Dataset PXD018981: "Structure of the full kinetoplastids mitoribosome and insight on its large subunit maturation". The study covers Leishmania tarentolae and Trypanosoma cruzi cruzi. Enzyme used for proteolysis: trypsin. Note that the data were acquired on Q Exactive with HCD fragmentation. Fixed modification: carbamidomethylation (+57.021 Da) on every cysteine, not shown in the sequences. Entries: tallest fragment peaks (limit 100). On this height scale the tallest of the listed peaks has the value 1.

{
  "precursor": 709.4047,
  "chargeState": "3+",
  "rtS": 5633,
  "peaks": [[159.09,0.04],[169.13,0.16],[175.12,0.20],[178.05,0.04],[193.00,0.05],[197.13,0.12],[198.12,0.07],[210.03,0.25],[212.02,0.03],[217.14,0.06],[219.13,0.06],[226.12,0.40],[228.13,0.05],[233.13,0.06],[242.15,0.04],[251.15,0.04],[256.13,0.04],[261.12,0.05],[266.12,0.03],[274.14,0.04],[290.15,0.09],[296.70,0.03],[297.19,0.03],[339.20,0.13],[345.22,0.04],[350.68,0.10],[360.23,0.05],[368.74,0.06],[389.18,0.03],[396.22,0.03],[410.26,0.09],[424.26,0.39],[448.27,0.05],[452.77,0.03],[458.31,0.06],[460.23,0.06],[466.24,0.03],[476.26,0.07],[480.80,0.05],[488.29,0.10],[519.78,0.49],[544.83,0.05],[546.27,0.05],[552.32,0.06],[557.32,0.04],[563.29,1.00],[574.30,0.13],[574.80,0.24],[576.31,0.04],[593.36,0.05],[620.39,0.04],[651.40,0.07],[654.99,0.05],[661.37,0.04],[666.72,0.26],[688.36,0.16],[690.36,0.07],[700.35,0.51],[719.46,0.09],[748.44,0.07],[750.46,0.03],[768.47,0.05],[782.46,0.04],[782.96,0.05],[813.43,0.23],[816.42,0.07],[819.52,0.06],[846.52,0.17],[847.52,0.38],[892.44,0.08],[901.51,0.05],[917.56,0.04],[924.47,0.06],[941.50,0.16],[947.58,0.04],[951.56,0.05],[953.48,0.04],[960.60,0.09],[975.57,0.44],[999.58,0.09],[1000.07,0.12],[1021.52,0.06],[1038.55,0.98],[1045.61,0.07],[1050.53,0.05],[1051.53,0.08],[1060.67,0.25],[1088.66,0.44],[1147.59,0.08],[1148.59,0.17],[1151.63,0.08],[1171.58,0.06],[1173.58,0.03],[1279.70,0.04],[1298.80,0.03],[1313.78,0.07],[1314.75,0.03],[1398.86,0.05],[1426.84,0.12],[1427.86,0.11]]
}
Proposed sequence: GAPVARPVVQLPQLHPYQR
Conf.: 0.99
Formula: C97H156N30O24; Precursor mass error: +0.7 ppm; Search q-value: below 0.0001; From protein: Thioredoxin-like protein (LtaPh_2608400, A0A640KIY4); Protein's organism: Leishmania tarentolae
Peak identities:
- 175.12: y1
- 466.24: y3
- 563.29: y4
- 700.35: y5
- 350.68: y5^2
- 813.43: y6
- 941.50: y7
- 1038.55: y8
- 519.78: y8^2
- 1151.63: y9
- 576.31: y9^2
- 1279.70: y10
- 901.51: y15^2
- 999.58: y17^2
- 666.72: y17^3
- 226.12: b3
- 396.22: b5
- 552.32: b6
- 748.44: b8
- 847.52: b9
- 424.26: b9^2
- 975.57: b10
- 488.29: b10^2
- 1088.66: b11
- 544.83: b11^2
- 593.36: b12^2
- 1313.78: b13
- 1426.84: b14
- 782.46: b15^2
- 546.27: y4-NH3
- 924.47: y7-NH3
- 1021.52: y8-NH3
- 198.12: a3
- 819.52: a9
- 947.58: a10
- 1060.67: a11
- 1398.86: a14
- 169.13: int(PV-CO)
- 197.13: int(PV)
- 228.13: int(VQ)
- 242.15: int(QL)
- 251.15: int(LH)
- 339.20: int(QLP)
- 476.26: int(PQLH)
- 620.39: int(PVARPV)
- 782.96: b15^2+i
Looks chimeric with: YPQSWDTVPPHQPSRSEI, charge 3, m/z 708.68; its peaks: b2 261.12, b3 389.18, y6 688.36, y7 816.42, y8 953.48, y9 1050.53, y10 1147.59